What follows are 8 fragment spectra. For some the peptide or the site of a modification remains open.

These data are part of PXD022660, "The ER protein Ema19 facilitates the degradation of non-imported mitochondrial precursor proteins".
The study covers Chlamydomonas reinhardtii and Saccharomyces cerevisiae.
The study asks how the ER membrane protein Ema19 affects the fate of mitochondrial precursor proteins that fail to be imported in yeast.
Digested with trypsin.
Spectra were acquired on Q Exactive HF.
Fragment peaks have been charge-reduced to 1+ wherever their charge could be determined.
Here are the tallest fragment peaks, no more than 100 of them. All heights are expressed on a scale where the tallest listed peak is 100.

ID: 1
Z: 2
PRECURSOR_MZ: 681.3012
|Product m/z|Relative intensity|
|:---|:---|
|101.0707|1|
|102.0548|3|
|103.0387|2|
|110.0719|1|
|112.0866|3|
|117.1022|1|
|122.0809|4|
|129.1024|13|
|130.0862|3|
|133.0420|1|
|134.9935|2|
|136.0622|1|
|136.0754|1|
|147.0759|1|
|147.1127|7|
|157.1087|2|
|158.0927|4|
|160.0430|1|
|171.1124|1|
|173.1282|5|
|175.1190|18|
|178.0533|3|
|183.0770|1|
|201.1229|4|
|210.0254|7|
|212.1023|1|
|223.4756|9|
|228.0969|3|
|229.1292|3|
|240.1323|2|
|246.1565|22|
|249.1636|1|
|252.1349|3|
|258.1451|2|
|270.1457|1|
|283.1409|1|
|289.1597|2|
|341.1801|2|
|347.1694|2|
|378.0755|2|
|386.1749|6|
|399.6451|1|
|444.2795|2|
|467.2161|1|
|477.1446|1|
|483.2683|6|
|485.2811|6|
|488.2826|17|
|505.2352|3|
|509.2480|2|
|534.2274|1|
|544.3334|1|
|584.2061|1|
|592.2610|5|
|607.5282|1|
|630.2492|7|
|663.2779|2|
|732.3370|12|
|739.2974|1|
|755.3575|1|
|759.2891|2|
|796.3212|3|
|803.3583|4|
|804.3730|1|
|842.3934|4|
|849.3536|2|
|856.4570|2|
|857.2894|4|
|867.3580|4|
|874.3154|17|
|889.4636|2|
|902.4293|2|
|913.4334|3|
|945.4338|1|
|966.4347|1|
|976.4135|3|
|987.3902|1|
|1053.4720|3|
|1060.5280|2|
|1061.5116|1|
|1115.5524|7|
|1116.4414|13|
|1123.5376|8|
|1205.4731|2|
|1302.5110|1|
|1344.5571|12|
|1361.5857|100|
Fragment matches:
175.1190	y1 +R
246.1565	y2 +A
488.2826	y4 +LE
976.4135	y8
1205.4731	y10 +ND
386.1749	b3 +RND
630.2492	b5 +ED
759.2891	b6 +E
874.3154	b7 +D
987.3902	b8 +L
1116.4414	b9 +E
157.1087	y1-H2O
158.0927	y1-NH3
229.1292	y2-NH3
857.2894	b7-NH3
1361.5857	precursor
102.0548	Imm-E
112.0866	Imm-R-NH3
Plausible peptides: {"RNDEDEDLEAR": 0.99}
Intensity explained: 52% | Backbone bonds with an ion: 8 of 10 | From protein: Nucleolar protein 12 (NOP12, Q08208) | Protein positions: 90-100 | Precursor neutral mass: 1360.588 Da

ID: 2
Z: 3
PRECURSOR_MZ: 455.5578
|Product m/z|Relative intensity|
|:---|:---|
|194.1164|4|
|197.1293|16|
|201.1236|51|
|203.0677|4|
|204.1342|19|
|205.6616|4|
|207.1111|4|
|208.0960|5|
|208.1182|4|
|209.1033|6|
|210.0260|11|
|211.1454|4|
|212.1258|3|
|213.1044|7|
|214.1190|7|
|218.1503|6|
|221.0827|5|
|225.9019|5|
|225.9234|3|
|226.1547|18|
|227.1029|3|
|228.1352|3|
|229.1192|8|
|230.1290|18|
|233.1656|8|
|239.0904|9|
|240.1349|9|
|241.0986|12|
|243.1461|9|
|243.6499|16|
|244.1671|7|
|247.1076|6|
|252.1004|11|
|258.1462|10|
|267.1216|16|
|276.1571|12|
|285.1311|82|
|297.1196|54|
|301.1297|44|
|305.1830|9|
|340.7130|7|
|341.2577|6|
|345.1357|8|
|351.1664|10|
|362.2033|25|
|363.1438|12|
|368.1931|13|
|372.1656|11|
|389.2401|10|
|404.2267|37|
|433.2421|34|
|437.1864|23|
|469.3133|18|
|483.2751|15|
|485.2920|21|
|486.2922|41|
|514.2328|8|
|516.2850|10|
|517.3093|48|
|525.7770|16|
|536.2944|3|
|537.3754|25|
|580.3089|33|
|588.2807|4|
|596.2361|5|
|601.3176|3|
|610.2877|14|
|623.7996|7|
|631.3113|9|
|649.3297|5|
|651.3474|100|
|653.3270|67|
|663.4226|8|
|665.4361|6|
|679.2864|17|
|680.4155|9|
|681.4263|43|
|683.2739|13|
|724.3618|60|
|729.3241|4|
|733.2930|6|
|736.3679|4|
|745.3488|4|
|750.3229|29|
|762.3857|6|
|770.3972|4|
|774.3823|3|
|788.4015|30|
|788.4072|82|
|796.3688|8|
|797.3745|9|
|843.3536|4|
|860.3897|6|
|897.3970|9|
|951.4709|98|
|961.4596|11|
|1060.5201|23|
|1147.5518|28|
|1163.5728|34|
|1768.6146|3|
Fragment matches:
204.1342	y2 +GK
305.1830	y3 +T
362.2033	y4 +G
433.2421	y5 +A
580.3089	y6 +F
651.3474	y7 +A
788.4072	y8 +H
951.4709	y9 +Y
525.7770	y10 2+ +V
208.1182	y5-H2O 2+
770.3972	y8-H2O
1147.5518	y11-NH3
297.1196	b3-H2O
372.1656	int YHA
Plausible peptides: {"EANVYHAFAGTGK": 0.99}
Intensity explained: 30% | Backbone bonds with an ion: 9 of 12 | From protein: Serine/threonine-protein kinase RIO1 (RIO1, Q12196) | Protein positions: 87-99 | Precursor neutral mass: 1363.652 Da

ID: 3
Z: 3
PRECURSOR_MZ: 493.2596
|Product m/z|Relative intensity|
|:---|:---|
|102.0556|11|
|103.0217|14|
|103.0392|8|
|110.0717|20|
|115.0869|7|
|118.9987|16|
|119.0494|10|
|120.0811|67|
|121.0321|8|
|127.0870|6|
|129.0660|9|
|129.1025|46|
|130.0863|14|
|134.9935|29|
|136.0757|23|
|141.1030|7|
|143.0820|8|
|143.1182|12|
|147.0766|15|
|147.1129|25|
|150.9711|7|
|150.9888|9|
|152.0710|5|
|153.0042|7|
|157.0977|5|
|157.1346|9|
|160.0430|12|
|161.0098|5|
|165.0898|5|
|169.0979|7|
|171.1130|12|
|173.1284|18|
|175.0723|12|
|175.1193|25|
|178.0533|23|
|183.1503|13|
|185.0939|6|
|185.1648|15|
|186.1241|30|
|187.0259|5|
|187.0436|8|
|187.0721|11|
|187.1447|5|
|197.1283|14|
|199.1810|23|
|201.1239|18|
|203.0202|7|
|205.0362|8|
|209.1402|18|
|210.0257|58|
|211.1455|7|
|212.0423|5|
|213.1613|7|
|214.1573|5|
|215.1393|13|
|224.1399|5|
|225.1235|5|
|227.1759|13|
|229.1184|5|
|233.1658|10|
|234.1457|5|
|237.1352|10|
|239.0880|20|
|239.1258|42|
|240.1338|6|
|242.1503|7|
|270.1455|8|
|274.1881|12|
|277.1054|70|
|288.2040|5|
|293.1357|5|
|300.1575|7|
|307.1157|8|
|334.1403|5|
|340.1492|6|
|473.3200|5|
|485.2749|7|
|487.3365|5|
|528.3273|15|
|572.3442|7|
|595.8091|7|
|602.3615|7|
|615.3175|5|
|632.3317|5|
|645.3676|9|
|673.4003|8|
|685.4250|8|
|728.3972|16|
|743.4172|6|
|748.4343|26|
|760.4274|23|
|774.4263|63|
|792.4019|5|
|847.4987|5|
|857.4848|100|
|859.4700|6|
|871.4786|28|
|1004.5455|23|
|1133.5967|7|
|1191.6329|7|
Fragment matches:
147.1129	y1 +K
487.3365	y4 +ALR
602.3615	y5 +D
673.4003	y6 +A
760.4274	y7 +S
857.4848	y8 +P
1004.5455	y9 +F
1133.5967	y10 +E
595.8091	y11 2+ +G
175.0723	b2 +SS
129.1025	y1-H2O
130.0863	y1-NH3
270.1455	b3-H2O
147.0766	a2
300.1575	int IGE
334.1403	int GEF
102.0556	Imm-E
120.0811	Imm-F
Plausible peptides: {"SSIGEFPSADALRK": 0.99}
Intensity explained: 27% | Backbone bonds with an ion: 10 of 13 | From protein: Protein ARG5,6, mitochondrial (ARG5,6, Q01217) | Protein positions: 358-371 | Precursor neutral mass: 1476.757 Da

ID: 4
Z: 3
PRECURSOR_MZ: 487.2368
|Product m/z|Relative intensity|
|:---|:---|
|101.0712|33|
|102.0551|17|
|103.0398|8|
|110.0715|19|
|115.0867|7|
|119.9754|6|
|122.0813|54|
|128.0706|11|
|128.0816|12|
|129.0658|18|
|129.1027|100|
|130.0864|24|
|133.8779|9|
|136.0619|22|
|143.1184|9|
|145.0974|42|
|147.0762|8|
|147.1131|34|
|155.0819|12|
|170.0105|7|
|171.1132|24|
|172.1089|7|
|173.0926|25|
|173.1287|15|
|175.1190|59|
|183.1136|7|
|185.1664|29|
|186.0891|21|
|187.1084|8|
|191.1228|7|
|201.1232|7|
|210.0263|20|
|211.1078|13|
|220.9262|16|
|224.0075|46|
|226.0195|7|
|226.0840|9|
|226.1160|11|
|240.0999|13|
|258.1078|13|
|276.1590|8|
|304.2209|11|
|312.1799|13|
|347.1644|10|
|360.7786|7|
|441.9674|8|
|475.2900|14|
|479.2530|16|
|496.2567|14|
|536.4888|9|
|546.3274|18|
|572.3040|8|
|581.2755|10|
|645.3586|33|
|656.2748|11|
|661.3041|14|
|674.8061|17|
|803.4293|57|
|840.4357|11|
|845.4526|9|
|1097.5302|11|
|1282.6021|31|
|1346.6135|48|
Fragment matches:
175.1190	y1 +R
312.1799	y2 +H
661.3041	y5 +TTM[Oxidation]
581.2755	y9 2+
1346.6135	y11 +GQ
171.1132	b2 +IG
840.4357	y7-CH4SO
1097.5302	y9-CH4SO
143.1184	a2
101.0712	Imm-Q
102.0551	Imm-E
110.0715	Imm-H
Plausible peptides: {"IGQEQDKTTM[Oxidation]HR": 0.98}
Intensity explained: 22% | Backbone bonds with an ion: 6 of 11 | From protein: Malate dehydrogenase, peroxisomal (MDH3, P32419) | Protein positions: 168-179 | Precursor neutral mass: 1458.689 Da

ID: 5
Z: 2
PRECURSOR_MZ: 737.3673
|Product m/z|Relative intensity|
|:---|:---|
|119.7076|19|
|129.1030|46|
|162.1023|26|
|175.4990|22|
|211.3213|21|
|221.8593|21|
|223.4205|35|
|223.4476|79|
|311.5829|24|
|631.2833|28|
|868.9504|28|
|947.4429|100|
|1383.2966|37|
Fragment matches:
947.4429	y10
129.1030	y1-H2O
Plausible peptides: {"KQQAAPGGNTSEASK": 0.60}
Precursor neutral mass: 1472.720 Da

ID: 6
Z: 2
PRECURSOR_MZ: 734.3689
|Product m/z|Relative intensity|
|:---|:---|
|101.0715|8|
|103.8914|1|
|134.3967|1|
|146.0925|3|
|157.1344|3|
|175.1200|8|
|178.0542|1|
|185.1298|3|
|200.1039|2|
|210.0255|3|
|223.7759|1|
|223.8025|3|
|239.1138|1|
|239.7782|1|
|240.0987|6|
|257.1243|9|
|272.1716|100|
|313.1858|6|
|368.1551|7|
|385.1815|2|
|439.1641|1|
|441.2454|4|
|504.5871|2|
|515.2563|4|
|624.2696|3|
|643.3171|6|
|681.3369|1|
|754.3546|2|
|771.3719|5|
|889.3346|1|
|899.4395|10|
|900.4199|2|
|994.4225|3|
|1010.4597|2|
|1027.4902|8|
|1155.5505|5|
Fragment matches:
175.1200	y1 +R
272.1716	y2 +P
515.2563	y4 +QD
643.3171	y5 +Q
771.3719	y6 +Q
899.4395	y7 +Q
1027.4902	y8 +Q
1155.5505	y9 +Q
185.1298	b2 +LA
313.1858	b3 +Q
441.2454	b4 +Q
754.3546	y6-NH3
1010.4597	y8-NH3
157.1344	a2
200.1039	int AQ
257.1243	int QQ
385.1815	int QQQ
101.0715	Imm-Q
Plausible peptides: {"LAQQQQQQQDPR": 0.99}
Intensity explained: 81% | Backbone bonds with an ion: 9 of 11 | From protein: Phosphatidylinositol 4,5-bisphosphate-binding protein SLM1 (SLM1, P40485) | Protein positions: 164-175 | Precursor neutral mass: 1466.723 Da

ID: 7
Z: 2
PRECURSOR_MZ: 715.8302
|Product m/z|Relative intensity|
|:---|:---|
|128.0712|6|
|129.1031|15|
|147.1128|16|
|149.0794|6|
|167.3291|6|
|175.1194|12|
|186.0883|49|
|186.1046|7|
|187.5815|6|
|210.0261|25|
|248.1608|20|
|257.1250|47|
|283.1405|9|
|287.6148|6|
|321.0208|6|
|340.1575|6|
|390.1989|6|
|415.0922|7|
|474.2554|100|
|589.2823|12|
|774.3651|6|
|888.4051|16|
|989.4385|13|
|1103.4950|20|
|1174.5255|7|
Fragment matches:
147.1128	y1 +K
248.1608	y2 +T
474.2554	y4 +PE
589.2823	y5 +D
774.3651	y7 +NA
888.4051	y8 +N
1103.4950	y10 +NT
1174.5255	y11 +A
186.0883	b2 +AN
257.1250	b3 +A
129.1031	y1-H2O
Plausible peptides: {"ANAANTNNADPETK": 0.99}
Intensity explained: 72% | Backbone bonds with an ion: 9 of 13 | From protein: Transcriptional regulatory protein PHO23 (PHO23, P50947) | Protein positions: 209-222 | Precursor neutral mass: 1429.646 Da

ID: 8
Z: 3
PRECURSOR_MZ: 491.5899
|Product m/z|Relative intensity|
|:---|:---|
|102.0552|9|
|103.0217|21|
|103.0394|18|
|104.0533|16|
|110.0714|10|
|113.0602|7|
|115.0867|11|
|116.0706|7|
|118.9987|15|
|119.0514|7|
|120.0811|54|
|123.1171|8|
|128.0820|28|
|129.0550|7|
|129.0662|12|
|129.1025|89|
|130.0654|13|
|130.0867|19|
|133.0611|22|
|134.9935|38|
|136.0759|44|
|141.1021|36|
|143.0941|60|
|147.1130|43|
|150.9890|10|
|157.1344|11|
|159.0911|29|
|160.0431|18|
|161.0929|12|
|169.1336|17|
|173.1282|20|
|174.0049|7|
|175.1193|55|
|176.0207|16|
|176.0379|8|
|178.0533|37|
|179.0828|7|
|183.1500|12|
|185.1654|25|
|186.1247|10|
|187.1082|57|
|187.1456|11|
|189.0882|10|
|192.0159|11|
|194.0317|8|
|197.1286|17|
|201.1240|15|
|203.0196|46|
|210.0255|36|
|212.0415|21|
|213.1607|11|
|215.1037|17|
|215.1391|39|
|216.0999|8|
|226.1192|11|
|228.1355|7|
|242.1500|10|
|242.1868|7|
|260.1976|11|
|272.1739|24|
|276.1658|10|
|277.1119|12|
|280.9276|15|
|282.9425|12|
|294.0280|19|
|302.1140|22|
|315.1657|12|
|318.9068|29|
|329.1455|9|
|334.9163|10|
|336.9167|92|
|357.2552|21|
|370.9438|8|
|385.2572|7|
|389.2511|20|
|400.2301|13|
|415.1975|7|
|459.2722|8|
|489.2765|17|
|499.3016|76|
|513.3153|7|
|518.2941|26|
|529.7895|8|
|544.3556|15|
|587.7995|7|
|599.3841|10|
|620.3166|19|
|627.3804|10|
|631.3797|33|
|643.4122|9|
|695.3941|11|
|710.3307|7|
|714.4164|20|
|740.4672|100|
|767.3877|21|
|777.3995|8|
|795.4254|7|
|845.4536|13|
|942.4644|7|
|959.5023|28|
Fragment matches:
147.1130	y1 +K
260.1976	y2 +L
357.2552	y3 +P
599.3841	y5 +NK
714.4164	y6 +D
845.4536	y7 +M
959.5023	y8 +N
529.7895	y9 2+ +V
415.1975	b3 +IWD
129.1025	y1-H2O
130.0867	y1-NH3
242.1868	y2-H2O
942.4644	y8-NH3
272.1739	a2
104.0533	Imm-M
159.0911	Imm-W
Plausible peptides: {"IWDVNMDNKPLK": 0.90}
Intensity explained: 17% | Backbone bonds with an ion: 8 of 11 | From protein: Protein phosphatase PP2A regulatory subunit B (CDC55, Q00362) | Protein positions: 317-328 | Precursor neutral mass: 1471.748 Da